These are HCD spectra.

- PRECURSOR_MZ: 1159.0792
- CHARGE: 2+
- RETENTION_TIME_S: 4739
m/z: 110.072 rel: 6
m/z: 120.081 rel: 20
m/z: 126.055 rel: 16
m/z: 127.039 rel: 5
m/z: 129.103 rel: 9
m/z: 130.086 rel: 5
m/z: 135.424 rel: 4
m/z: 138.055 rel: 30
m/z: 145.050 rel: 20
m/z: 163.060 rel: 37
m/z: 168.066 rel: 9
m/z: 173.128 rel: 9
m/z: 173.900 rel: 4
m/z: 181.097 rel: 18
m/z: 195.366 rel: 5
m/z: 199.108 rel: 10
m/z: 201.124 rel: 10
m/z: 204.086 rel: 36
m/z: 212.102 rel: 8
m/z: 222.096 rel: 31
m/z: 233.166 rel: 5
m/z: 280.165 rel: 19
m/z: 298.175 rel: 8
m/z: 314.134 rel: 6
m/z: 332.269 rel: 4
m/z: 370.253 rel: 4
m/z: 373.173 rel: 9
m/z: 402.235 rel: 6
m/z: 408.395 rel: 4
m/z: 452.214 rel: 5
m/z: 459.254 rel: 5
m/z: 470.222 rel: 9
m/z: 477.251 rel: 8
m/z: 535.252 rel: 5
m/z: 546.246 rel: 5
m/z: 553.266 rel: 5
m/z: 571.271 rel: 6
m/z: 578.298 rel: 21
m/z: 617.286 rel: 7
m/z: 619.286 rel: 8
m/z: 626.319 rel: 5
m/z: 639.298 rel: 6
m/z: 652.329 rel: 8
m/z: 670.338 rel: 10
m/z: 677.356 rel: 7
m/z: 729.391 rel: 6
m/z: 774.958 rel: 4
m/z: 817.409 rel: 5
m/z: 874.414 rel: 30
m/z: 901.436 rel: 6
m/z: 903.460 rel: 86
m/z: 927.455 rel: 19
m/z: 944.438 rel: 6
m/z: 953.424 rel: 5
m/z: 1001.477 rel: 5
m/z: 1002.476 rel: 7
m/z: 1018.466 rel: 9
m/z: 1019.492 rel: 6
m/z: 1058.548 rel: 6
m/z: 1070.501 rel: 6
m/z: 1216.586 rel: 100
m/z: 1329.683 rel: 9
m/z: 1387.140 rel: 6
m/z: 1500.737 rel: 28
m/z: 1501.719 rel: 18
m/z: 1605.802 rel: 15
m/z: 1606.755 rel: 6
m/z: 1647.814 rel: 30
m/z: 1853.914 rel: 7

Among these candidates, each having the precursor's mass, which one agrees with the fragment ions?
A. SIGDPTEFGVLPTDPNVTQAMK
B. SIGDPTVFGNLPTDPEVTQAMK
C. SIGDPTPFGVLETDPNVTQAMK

B - SIGDPTVFGNLPTDPEVTQAMK. How many b and y ions does each candidate match? 7 for A, 15 for B and 8 for C.

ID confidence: very high, 99%
Peak identities: [(477.25, "y4"), (578.30, "y5 +T"), (677.36, "y6 +V"), (903.46, "y8 +PE"), (1216.59, "y11 +PTD"), (1329.68, "y12 +L"), (1500.74, "y14 +GN"), (1647.81, "y15 +F"), (201.12, "b2 +SI"), (373.17, "b4 +GD"), (470.22, "b5 +P"), (571.27, "b6 +T"), (670.34, "b7 +V"), (817.41, "b8 +F"), (874.41, "b9 +G"), (129.10, "y1-H2O"), (130.09, "y1-NH3"), (1001.48, "y9-NH3"), (452.21, "b5-H2O"), (553.27, "b6-H2O"), (652.33, "b7-H2O"), (173.13, "a2"), (181.10, "int. PT-H2O"), (199.11, "int. PT"), (280.17, "int. PTV-H2O"), (298.18, "int. PTV"), (314.13, "int. DPT"), (639.30, "int. PTDPEV"), (120.08, "immonium F")]